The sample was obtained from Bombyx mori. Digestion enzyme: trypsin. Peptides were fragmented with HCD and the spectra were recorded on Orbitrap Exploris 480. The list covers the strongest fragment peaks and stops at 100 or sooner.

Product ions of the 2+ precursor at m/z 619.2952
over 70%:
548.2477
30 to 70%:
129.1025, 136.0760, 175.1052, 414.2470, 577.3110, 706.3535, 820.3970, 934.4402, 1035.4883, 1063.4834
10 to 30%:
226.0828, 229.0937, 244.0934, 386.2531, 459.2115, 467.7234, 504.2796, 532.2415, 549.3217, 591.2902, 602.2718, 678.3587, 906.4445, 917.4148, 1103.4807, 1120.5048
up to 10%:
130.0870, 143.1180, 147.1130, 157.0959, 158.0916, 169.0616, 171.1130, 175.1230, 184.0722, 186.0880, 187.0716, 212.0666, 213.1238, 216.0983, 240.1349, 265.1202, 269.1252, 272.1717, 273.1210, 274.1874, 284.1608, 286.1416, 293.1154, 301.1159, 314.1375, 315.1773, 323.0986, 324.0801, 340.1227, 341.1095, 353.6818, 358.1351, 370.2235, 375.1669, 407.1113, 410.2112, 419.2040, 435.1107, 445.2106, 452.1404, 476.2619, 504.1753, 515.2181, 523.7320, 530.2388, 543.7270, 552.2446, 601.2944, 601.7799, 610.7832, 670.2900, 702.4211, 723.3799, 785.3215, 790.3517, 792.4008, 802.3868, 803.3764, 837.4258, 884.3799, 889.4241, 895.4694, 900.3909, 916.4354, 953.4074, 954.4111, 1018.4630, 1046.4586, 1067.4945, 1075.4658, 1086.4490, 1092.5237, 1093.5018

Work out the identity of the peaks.
136.0760  Y immonium
157.0959  y2-H2O
169.0616  int. EG-H2O
187.0716  int. EG
216.0983  int. EN-CO
226.0828  int. EN-H2O
229.0937  int. NN
244.0934  int. EN
265.1202  int. YE-CO
286.1416  y3-H2O
293.1154  int. YE
301.1159  int. NEG
315.1773  b3
353.6818  b6²⁺
358.1351  int. ENN
386.2531  a4
414.2470  b4
459.2115  b8-NH3²⁺
467.7234  b8²⁺
523.7320  b9-NH3²⁺
532.2415  y5
552.2446  b10-NH3²⁺
577.3110  b5
610.7832  parent-NH3²⁺
678.3587  a6
706.3535  b6
792.4008  a7
802.3868  b7-H2O
803.3764  b7-NH3
820.3970  b7
906.4445  a8
916.4354  b8-H2O
917.4148  b8-NH3
934.4402  b8
1035.4883  a9
1046.4586  b9-NH3
1063.4834  b9
1103.4807  b10-NH3
1120.5048  b10

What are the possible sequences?
RGTVYENNEGV
Reliability: 99%

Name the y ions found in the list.
y5.

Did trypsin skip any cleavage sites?
After R1; 1 in total.

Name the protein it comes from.
Lipase domain-containing protein (A0A8R1WJH7), residues 351 to 361 (other genes whose proteins hold it: 1).

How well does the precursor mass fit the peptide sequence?
theoretical_mz=619.2940; error=+1.9 ppm.